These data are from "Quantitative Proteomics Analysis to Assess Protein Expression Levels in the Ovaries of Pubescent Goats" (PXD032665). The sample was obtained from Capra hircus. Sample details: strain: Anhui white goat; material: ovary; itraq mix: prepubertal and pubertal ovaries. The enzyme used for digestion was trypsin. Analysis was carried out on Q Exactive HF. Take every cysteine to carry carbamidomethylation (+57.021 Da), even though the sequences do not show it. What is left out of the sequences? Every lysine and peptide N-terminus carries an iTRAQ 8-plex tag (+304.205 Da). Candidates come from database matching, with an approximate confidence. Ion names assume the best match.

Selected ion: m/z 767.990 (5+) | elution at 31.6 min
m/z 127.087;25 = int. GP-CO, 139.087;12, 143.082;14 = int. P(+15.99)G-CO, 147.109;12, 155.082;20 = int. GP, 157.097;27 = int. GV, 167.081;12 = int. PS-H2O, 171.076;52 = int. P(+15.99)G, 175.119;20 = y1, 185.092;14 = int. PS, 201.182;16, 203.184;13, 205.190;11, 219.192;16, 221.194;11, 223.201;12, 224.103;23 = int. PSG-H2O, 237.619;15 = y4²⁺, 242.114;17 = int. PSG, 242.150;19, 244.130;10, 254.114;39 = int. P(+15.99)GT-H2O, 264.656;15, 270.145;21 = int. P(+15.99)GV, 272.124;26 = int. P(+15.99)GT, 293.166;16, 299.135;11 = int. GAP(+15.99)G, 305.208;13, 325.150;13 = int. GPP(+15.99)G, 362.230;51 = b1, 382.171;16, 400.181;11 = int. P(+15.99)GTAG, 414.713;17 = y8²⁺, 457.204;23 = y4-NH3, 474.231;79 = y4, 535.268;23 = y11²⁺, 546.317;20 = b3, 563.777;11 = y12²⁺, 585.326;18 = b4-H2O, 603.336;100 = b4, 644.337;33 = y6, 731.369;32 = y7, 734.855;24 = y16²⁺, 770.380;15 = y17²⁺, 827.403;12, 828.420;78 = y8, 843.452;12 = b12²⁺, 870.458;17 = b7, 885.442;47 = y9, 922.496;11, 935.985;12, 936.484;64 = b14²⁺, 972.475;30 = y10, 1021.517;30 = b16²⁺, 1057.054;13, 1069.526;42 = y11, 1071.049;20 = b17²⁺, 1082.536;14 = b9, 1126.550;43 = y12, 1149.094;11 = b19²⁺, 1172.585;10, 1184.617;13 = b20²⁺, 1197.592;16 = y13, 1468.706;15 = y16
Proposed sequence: GPSGPP(+15.99)GPDGNKGEP(+15.99)GVVGAP(+15.99)GTAGPSGPSGLP(+15.99)GER (favoured)